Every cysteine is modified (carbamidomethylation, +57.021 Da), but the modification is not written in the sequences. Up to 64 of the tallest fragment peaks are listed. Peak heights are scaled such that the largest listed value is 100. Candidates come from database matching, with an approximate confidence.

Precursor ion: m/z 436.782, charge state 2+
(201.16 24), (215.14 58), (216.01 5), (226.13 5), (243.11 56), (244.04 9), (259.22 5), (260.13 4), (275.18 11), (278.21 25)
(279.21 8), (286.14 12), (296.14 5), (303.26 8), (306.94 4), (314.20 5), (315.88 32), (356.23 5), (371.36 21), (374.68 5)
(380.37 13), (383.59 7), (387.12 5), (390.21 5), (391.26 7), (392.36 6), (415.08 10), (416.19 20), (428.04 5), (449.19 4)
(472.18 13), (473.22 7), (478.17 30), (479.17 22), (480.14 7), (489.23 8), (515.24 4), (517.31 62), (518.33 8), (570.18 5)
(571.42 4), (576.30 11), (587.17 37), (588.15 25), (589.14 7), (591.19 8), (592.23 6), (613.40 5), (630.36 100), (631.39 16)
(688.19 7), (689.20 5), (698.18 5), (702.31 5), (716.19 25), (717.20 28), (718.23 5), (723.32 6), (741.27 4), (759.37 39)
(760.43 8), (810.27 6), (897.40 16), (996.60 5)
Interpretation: LEITLKR, very high
Mods: none
Chemical formula: C39H73N11O11
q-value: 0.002
Source protein: Large ribosomal subunit protein uL30 (rpmD, P19947)
Protein positions: 4-10
Protein's organism: Bacillus subtilis
Precursor neutral mass: 871.549 Da
Order taken from the database: K6-R7
Explained peaks: y5+ 630.36; y4+ 517.31; a2+ 215.14; b2+ 243.11; y6+ 759.37; y5++ 315.88; y6-H2O++ 371.36; y3+ 416.19; y5+ isotope 631.39; y6++ 380.37; y2-NH3+ 286.14; y2+ 303.26; y6+ isotope 760.43; y4+ isotope 518.33; y4++ 259.22; b5+ 570.18; y5-NH3+ 613.40; b3+ 356.23

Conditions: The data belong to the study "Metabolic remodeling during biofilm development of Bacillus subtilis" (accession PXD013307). In terms of species, the sample is from Bacillus subtilis subsp. subtilis NCIB 3610 = ATCC 6051 = DSM 10. Experimental condition: strain: NCIB 3610; material: pellicle biofilm cells; time: 28 h. Protein cleavage by trypsin. Fragmentation was done with HCD. Fragment m/z values are accurate only to about 0.5.